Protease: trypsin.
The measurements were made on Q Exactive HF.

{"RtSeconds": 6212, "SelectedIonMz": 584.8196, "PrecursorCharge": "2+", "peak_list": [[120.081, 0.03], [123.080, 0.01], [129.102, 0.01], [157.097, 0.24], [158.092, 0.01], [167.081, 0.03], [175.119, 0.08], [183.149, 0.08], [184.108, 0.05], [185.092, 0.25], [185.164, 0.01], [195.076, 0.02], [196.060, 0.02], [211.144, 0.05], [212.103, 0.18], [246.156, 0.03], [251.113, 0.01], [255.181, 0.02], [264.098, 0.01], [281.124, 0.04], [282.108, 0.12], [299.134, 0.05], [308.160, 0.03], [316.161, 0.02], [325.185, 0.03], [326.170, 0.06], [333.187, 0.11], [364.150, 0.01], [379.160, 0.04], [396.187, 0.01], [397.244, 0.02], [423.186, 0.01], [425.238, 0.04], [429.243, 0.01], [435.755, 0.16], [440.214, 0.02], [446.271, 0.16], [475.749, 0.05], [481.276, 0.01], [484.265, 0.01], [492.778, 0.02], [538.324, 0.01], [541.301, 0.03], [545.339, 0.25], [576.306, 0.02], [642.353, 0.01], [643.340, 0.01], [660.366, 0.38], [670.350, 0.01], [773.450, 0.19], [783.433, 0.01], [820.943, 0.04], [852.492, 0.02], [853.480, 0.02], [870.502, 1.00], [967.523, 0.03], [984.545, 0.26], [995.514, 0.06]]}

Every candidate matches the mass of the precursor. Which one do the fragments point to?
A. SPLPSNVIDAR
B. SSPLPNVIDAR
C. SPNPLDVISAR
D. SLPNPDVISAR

SPNPLDVISAR (C).

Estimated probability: 99%
Fragment annotation:
- y1, 175.119
- y2, 246.156
- y3, 333.187
- y4, 446.271
- y5, 545.339
- y6, 660.366
- y7, 773.450
- y8, 870.502
- y8^2+, 435.755
- y9, 984.545
- y9^2+, 492.778
- y10^2+, 541.301
- b2, 185.092
- b3, 299.134
- b4, 396.187
- y1-17, 158.092
- y3-17, 316.161
- y4-17, 429.243
- y6-18, 642.353
- y6-17, 643.340
- y8-18, 852.492
- y8-17, 853.480
- y9-17, 967.523
- y9-17^2+, 484.265
- b2-18, 167.081
- b3-18, 281.124
- b3-17, 282.108
- b4-17, 379.160
- a2, 157.097
- precursor-17^2+, 576.306
- internal PL-28, 183.149
- internal PN-28, 184.108
- internal PL, 211.144
- internal PN, 212.103
- internal NPL, 325.185
- internal PLD, 326.170
- internal PLDV, 425.238
- internal NPLD, 440.214
- internal PLDVI, 538.324